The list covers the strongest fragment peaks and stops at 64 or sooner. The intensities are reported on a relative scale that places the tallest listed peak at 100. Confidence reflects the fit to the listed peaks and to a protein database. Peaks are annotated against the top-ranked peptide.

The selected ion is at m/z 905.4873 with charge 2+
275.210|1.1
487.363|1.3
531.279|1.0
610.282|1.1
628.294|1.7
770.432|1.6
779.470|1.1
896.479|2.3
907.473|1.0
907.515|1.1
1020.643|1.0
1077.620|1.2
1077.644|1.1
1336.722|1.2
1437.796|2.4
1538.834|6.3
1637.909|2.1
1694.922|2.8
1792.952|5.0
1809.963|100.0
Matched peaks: y2 +KK at 275.210; y4 +IV at 487.363; y6 +YE at 779.470; y7 +Q at 907.515; y9 +GL at 1077.620; y12 +TAS at 1336.722; y13 +T at 1437.796; y14 +T at 1538.834; y15 +V at 1637.909; y16 +G at 1694.922; b7-H2O at 628.294; precursor-H2O++ at 896.479; precursor at 1809.963
Match: DGVTTTASGLQYEIVKK (99%)
Modified residues: none; Elemental formula: C79H132N20O28; Theoretical neutral mass: 1808.9520 Da; Intensity explained: 91%; Backbone bonds with an ion: 10 of 16; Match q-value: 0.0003; Precursor neutral mass: 1808.960 Da; Order not shown by the fragments: T6-S8, G9-L10, Y12-E13, I14-V15

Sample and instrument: Proteolytic enzyme: trypsin. Measurements were performed with timsTOF HT as the instrument.